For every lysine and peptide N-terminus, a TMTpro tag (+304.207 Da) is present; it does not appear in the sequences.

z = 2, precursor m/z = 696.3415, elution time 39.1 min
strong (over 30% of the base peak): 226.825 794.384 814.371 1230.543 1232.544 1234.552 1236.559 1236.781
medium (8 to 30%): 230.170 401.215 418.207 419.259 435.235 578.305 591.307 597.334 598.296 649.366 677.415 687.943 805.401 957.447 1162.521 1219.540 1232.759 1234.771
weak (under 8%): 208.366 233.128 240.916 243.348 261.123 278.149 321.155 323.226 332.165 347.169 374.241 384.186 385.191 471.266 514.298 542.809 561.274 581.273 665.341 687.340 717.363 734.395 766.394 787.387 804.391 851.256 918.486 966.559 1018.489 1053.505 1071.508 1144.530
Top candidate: SADSEYPYR
Estimated confidence: 0.98
Modified residues: only the fixed ones
Elemental formula: C55[13C]7H91N13[15N]2O21
Error: -0.4 ppm
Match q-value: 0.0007
Neutral mass: 1390.668 Da
Residues whose order the peaks leave open: S1-D3, P7-R9
Ions assigned: 321.16: y2-NH3, 418.21: y3-NH3, 435.24: y3, 578.31: b3, 581.27: y4-NH3, 598.30: y4, 665.34: b4, 687.34: p-H2O++, 766.39: a5, 794.38: b5, 814.37: y6, 957.45: b6

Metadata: Cleaved with trypsin. Instrument of acquisition: Orbitrap Fusion Lumos.